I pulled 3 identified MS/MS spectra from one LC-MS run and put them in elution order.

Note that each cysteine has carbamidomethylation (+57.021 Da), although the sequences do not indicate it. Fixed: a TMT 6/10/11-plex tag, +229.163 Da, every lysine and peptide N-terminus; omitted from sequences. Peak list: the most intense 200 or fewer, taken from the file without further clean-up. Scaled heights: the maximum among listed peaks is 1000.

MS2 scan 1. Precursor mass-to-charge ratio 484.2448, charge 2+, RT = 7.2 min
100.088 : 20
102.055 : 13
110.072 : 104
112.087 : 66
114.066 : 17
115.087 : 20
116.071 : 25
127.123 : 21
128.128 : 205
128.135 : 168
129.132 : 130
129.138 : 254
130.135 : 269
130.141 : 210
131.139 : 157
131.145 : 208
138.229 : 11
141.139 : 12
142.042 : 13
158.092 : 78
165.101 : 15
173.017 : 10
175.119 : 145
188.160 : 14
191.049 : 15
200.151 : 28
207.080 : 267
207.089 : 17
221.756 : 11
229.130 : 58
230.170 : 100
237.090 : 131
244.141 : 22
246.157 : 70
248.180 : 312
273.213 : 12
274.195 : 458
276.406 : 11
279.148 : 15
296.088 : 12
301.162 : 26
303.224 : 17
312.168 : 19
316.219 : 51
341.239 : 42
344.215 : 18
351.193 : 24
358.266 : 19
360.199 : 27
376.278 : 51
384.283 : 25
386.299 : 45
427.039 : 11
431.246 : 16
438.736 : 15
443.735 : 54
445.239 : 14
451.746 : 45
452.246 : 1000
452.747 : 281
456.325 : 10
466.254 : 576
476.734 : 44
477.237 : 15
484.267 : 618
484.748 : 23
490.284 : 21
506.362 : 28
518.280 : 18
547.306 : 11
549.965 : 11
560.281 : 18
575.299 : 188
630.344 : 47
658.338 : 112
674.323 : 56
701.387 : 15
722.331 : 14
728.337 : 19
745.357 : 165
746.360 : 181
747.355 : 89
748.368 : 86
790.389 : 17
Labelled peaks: 175.119 [y1 +R], 246.157 [y2 +A], 344.215 [b1 +N], 431.246 [b2 +S], 518.280 [b3 +S], 575.299 [b4 +G], 722.331 [b5 +M(ox)], 158.092 [y1-NH3], 229.130 [y2-NH3], 560.281 [y6-CH4SO], 658.338 [b5-CH4SO], 316.219 [a1], 490.284 [a3], 547.306 [a4], 452.246 [precursor-CH4SO 2+], 112.087 [imm. R-NH3], 230.170 [tag ion], 127.123 [reporter ion], 128.128 [reporter ion], 128.135 [reporter ion], 129.132 [reporter ion], 129.138 [reporter ion], 130.135 [reporter ion], 130.141 [reporter ion], 131.139 [reporter ion], 131.145 [reporter ion], 452.747 [precursor-CH4SO 2+ isotope]
First choice: NSSGM(ox)AR
Posterior probability: 0.90
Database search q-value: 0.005 | Residues the ladder does not order: none

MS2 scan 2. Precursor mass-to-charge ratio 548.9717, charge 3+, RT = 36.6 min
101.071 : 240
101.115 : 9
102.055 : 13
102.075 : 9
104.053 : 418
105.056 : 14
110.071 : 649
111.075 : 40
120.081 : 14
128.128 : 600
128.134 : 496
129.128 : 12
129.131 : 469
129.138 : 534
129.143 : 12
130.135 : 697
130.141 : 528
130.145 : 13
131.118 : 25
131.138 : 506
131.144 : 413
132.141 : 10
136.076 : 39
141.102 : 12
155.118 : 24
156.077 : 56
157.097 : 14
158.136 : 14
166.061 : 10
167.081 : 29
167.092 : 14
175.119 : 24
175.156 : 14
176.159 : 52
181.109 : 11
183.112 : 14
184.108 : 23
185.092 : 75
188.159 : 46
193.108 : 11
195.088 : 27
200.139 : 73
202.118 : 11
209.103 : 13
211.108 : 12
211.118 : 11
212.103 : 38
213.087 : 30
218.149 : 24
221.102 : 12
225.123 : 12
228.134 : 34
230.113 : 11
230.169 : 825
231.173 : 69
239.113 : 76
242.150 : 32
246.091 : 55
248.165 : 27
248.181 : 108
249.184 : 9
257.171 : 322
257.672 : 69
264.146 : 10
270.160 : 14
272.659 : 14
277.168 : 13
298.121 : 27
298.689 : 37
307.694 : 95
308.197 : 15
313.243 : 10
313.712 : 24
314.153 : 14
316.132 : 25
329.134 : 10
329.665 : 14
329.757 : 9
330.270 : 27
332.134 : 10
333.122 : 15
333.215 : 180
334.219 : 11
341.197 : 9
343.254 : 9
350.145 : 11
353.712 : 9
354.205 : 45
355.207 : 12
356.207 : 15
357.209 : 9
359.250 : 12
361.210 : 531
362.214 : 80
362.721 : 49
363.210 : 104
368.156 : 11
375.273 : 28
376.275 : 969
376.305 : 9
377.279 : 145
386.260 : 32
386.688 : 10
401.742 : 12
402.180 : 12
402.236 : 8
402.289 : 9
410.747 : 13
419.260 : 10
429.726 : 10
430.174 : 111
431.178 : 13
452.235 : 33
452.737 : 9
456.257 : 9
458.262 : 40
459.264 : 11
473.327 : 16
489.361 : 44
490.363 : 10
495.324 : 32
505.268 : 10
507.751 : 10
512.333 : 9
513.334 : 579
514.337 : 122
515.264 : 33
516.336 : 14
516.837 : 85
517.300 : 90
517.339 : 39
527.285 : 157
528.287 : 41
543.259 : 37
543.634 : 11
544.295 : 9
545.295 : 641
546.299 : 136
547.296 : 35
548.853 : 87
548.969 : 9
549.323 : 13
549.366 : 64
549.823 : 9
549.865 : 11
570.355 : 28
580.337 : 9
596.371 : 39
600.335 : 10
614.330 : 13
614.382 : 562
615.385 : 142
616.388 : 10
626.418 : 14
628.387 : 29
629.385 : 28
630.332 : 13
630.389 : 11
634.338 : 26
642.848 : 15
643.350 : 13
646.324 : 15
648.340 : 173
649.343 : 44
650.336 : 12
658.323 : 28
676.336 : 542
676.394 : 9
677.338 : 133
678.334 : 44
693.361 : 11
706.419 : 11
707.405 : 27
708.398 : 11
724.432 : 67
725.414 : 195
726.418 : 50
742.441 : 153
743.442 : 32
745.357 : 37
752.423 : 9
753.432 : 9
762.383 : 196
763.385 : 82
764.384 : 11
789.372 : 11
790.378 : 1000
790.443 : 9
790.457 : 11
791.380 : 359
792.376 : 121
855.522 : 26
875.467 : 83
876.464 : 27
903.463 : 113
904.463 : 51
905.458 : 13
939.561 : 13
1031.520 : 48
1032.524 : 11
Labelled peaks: 376.275 [y1 +K], 513.334 [y2 +H], 257.171 [y2 2+], 614.382 [y3 +T], 307.694 [y3 2+], 742.441 [y4 +Q], 855.522 [y5 +I], 642.848 [y9 2+], 361.210 [b1 +M], 458.262 [b2 +P], 545.295 [b3 +S], 676.336 [b4 +M], 790.378 [b5 +N], 903.463 [b6 +I], 1031.520 [b7 +Q], 359.250 [y1-NH3], 495.324 [y2-H2O], 596.371 [y3-H2O], 298.689 [y3-H2O 2+], 724.432 [y4-H2O], 725.414 [y4-NH3], 362.721 [y4-H2O 2+], 363.210 [y4-NH3 2+], 419.260 [y5-H2O 2+], 634.338 [y9-NH3 2+], 527.285 [b3-H2O], 658.323 [b4-H2O], 333.215 [a1], 517.300 [a3], 648.340 [a4], 762.383 [a5], 875.467 [a6], 548.969 [precursor 3+], 157.097 [int(PS-CO)], 167.081 [int(PS-H2O)], 185.092 [int(PS)], 200.139 [int(NI-CO)], 202.118 [int(QT-CO)], 211.118 [int(TH-CO)], 212.103 [int(QT-H2O)], 221.102 [int(TH-H2O)], 228.134 [int(NI)], 230.113 [int(QT)], 239.113 [int(TH)], 242.150 [int(IQ)], 246.091 [int(MN)], 298.121 [int(PSM-H2O)], 316.132 [int(PSM)], 333.122 [int(SMN)], 430.174 [int(PSMN)], 543.259 [int(PSMNI)], 101.071 [imm. Q], 104.053 [imm. M], 110.071 [imm. H], 230.169 [tag ion], 128.128 [reporter ion], 128.134 [reporter ion], 129.128 [reporter ion], 129.131 [reporter ion], 129.138 [reporter ion], 129.143 [reporter ion], 130.135 [reporter ion], 130.141 [reporter ion], 130.145 [reporter ion], 131.138 [reporter ion], 131.144 [reporter ion], 102.075 [imm. Q isotope], 105.056 [imm. M isotope], 111.075 [imm. H isotope], 132.141 [reporter ion isotope], 231.173 [tag ion isotope], 257.672 [y2 2+ isotope], 308.197 [y3 2+ isotope], 334.219 [a1 isotope], 362.214 [b1 isotope], 377.279 [y1 isotope], 431.178 [int(PSMN) isotope], 459.264 [b2 isotope], 514.337 [y2 isotope], 528.287 [b3-H2O isotope], 546.299 [b3 isotope], 615.385 [y3 isotope], 616.388 [y3 2nd isotope], 643.350 [y9 2+ isotope], 649.343 [a4 isotope], 677.338 [b4 isotope], 726.418 [y4-NH3 isotope], 743.442 [y4 isotope], 763.385 [a5 isotope], 764.384 [a5 2nd isotope], 791.380 [b5 isotope], 792.376 [b5 2nd isotope], 876.464 [a6 isotope], 904.463 [b6 isotope], 905.458 [b6 2nd isotope], 1032.524 [b7 isotope]
First choice: MPSMNIQTHK
Posterior probability: 0.99
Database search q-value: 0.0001 | Residues the ladder does not order: none

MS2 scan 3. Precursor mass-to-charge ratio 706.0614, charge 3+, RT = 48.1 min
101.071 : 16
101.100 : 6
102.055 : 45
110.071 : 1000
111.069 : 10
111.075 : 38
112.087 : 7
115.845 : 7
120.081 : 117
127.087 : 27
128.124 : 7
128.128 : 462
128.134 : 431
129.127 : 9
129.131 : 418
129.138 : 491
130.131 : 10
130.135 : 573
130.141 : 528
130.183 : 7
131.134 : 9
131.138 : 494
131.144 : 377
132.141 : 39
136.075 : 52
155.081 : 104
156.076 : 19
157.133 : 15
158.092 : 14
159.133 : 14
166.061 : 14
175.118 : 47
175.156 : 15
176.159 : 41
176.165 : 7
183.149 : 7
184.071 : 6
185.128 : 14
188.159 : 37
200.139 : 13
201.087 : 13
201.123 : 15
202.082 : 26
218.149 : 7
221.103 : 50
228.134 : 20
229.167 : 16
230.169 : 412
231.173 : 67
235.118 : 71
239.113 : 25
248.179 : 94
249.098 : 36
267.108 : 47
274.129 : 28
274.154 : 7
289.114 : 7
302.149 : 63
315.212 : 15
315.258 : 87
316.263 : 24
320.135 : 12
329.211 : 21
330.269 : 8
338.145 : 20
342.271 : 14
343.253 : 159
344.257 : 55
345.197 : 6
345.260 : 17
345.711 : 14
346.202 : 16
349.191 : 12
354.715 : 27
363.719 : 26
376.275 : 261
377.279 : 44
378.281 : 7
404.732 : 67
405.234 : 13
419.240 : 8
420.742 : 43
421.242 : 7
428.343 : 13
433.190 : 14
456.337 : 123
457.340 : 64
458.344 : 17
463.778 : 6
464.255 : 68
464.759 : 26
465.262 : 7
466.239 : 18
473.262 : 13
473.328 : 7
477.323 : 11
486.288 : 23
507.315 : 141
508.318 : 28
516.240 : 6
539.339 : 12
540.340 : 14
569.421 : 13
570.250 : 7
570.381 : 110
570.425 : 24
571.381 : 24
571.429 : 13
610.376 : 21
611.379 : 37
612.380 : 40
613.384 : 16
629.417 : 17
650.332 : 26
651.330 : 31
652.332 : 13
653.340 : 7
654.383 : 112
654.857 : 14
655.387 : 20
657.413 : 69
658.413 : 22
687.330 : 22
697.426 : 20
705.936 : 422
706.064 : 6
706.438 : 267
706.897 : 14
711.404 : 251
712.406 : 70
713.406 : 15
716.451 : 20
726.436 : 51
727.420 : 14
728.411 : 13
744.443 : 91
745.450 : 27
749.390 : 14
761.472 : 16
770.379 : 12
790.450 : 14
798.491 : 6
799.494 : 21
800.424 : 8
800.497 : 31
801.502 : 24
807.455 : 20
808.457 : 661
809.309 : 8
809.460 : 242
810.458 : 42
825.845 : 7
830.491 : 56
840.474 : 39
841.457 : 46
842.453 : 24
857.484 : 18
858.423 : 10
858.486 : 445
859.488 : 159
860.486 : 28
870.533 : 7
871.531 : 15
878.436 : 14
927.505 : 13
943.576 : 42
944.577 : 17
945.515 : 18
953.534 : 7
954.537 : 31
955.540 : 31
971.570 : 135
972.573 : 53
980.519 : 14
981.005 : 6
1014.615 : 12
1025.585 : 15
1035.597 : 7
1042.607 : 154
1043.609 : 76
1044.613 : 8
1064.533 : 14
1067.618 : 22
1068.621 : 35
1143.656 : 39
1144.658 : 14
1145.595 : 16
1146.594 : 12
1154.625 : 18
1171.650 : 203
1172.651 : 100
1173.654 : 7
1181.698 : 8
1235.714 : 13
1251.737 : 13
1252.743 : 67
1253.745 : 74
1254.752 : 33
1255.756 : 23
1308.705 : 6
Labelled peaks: 376.275 [y1 +K], 507.315 [y2 +M], 654.383 [y3 +F], 711.404 [y4 +G], 808.457 [y5 +P], 404.732 [y5 2+], 945.515 [y6 +H], 473.262 [y6 2+], 1145.595 [y8 +AE], 343.253 [b1 +L], 456.337 [b2 +L], 570.381 [b3 +N], 657.413 [b4 +S], 744.443 [b5 +S], 858.486 [b6 +N], 971.570 [b7 +I], 1042.607 [b8 +A], 1171.650 [b9 +E], 1308.705 [b10 +H], 654.857 [b10 2+], 726.436 [b5-H2O], 727.420 [b5-NH3], 840.474 [b6-H2O], 841.457 [b6-NH3], 954.537 [b7-NH3], 1025.585 [b8-NH3], 1154.625 [b9-NH3], 315.258 [a1], 428.343 [a2], 629.417 [a4], 716.451 [a5], 830.491 [a6], 943.576 [a7], 1014.615 [a8], 1143.656 [a9], 127.087 [int(PG-CO)], 155.081 [int(PG)], 157.133 [int(IA-CO)], 184.071 [int(NS-H2O)], 185.128 [int(IA)], 200.139 [int(LN-CO)], 201.087 [int(AE)], 202.082 [int(NS)], 228.134 [int(LN)], 235.118 [int(HP)], 239.113 [int(EH-CO)], 249.098 [int(EH-H2O)], 267.108 [int(EH)], 289.114 [int(NSS)], 302.149 [int(PGF)], 320.135 [int(AEH-H2O)], 338.145 [int(AEH)], 433.190 [int(PGFM)], 102.055 [imm. E], 110.071 [imm. H], 120.081 [imm. F], 230.169 [tag ion], 128.124 [reporter ion], 128.128 [reporter ion], 128.134 [reporter ion], 129.127 [reporter ion], 129.131 [reporter ion], 129.138 [reporter ion], 130.131 [reporter ion], 130.135 [reporter ion], 130.141 [reporter ion], 131.134 [reporter ion], 131.138 [reporter ion], 131.144 [reporter ion], 111.075 [imm. H isotope], 132.141 [reporter ion isotope], 231.173 [tag ion isotope], 316.263 [a1 isotope], 344.257 [b1 isotope], 345.260 [b1 2nd isotope], 377.279 [y1 isotope], 378.281 [y1 2nd isotope], 405.234 [y5 2+ isotope], 457.340 [b2 isotope], 458.344 [b2 2nd isotope], 508.318 [y2 isotope], 571.381 [b3 isotope], 655.387 [y3 isotope], 658.413 [b4 isotope], 712.406 [y4 isotope], 713.406 [y4 2nd isotope], 745.450 [b5 isotope], 809.460 [y5 isotope], 810.458 [y5 2nd isotope], 842.453 [b6-NH3 isotope], 859.488 [b6 isotope], 860.486 [b6 2nd isotope], 944.577 [a7 isotope], 955.540 [b7-NH3 isotope], 972.573 [b7 isotope], 1043.609 [b8 isotope], 1044.613 [b8 2nd isotope], 1144.658 [a9 isotope], 1146.594 [y8 isotope], 1172.651 [b9 isotope], 1173.654 [b9 2nd isotope]
First choice: LLNSSNIAEHPGFMK
Posterior probability: 0.99
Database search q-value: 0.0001 | Residues the ladder does not order: none

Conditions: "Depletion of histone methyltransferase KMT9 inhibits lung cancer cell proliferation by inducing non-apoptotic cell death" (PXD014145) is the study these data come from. The sample comes from Homo sapiens. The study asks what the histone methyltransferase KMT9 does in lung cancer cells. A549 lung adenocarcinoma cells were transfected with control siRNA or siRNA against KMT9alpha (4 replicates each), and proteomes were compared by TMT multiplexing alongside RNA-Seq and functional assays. Sample conditions: strain: A549; material: cells; time: 3 days after transfection; medium: DMEM with 10% fetal calf serum; mixed conditions: siControl and siKMT9alpha knock-down, 4 replicates each. The proteins underwent trypsin digestion. Acquired on Q Exactive with HCD.